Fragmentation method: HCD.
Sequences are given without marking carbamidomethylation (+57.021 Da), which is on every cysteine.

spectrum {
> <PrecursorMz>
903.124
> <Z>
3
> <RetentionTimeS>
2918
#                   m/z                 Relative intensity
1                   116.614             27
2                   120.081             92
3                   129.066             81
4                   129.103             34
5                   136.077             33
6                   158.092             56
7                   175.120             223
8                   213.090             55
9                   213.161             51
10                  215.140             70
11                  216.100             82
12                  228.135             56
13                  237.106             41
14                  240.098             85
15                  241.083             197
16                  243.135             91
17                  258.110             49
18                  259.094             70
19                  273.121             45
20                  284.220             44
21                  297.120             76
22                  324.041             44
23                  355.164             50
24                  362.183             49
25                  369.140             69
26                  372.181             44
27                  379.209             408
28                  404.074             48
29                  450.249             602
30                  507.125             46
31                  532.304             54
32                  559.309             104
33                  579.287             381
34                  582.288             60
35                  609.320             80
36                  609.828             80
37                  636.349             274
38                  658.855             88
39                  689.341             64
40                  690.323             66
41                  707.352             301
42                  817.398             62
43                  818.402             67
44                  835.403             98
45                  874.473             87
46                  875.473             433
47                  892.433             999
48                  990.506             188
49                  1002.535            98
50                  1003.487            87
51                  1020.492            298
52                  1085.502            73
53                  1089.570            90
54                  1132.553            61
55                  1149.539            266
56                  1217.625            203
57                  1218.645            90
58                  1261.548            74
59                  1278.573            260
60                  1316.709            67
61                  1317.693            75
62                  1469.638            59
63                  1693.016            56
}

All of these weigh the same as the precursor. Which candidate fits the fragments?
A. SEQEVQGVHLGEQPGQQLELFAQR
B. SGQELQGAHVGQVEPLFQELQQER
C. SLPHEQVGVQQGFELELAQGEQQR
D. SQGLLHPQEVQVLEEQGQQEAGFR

D, i.e. SQGLLHPQEVQVLEEQGQQEAGFR.

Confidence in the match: very high
Ions assigned:
mz,ion
175.12,y1
379.21,y3
450.25,y4
579.29,y5
707.35,y6
835.40,y7
892.43,y8
1020.49,y9
1149.54,y10
1278.57,y11
216.10,b2
273.12,b3
636.35,b6
990.51,b9
1089.57,b10
1217.63,b11
609.32,b11++
1316.71,b12
658.86,b12++
158.09,y1-NH3
362.18,y3-NH3
689.34,y6-H2O
690.32,y6-NH3
817.40,y7-H2O
1261.55,y11-NH3
129.07,int(AG)
213.16,int(VL)
215.14,int(LE-CO)
228.14,int(VQ)
240.10,int(QE-H2O)
241.08,int(EE-H2O)
243.14,int(LE)
258.11,int(QE)
259.09,int(EE)
355.16,int(PQE)
372.18,int(LEE)
582.29,int(PQEVQ)
120.08,immonium F